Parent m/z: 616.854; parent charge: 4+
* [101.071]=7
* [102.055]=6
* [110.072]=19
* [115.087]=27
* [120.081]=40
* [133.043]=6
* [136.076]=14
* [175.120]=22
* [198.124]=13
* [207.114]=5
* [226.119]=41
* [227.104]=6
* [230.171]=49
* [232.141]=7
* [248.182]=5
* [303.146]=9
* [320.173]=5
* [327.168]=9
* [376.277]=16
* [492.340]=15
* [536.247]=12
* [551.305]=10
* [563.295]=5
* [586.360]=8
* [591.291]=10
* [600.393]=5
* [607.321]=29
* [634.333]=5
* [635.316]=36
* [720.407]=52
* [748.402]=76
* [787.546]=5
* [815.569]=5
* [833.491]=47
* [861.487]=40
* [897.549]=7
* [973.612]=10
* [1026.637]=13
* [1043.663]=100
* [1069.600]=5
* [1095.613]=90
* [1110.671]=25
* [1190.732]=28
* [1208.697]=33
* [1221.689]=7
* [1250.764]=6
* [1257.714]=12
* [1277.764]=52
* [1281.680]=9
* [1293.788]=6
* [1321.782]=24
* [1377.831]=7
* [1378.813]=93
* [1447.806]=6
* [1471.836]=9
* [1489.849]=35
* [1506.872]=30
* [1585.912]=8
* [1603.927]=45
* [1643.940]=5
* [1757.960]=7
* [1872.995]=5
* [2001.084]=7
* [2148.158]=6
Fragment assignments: 175.120 (y1+), 232.141 (y2+), 815.569 (y5+), 1043.663 (y7+), 1190.732 (y8+), 1277.764 (y9+), 1378.813 (y10+), 1506.872 (y11+), 1603.927 (y12+), 320.173 (b2+), 536.247 (b4+), 635.316 (b5+), 748.402 (b6+), 861.487 (b7+), 1026.637 (y7-NH3+), 1489.849 (y11-NH3+), 1585.912 (y12-H2O+), 303.146 (b2-NH3+), 607.321 (a5+), 720.407 (a6+), 833.491 (a7+), 198.124 (internal PQ-CO), 226.119 (internal PQ), 327.168 (internal PQT), 586.360 (internal PMK[TMT6plex]), 101.071 (immonium Q), 120.081 (immonium F), 136.076 (immonium Y), 230.171 (whole tag)
Match: YRDTVLLPQTSFPMK[TMT6plex]LLGR
Match probability: 0.99
Also possible: none close
Calculated monoisotopic mass: 2463.3875 Da | Bond coverage: 13 of 18 | Protein: Isoleucine--tRNA ligase, mitochondrial (IARS2, Q9NSE4) | Species: Homo sapiens | Order not shown by the fragments: Y1-R2, D3-T4, P13-M14, K15-L17

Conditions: Sample from Homo sapiens. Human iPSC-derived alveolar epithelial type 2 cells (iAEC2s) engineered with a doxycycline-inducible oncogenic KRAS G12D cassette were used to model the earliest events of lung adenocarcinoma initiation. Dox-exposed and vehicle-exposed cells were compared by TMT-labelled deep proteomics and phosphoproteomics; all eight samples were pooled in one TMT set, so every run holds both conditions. Recorded for this sample: strain: iPSC line with NKX2-1 GFP and SFTPC tdTomato reporters; material: iPSC-derived alveolar epithelial type 2 cells; genotype: doxycycline-inducible KRAS G12D in AAVS1; extract: whole proteome; tmt mix: doxycycline vs vehicle. The digestion used trypsin. Acquisition was done on Q Exactive HF-X. Charge deconvolution was applied to those fragments whose charge was readable.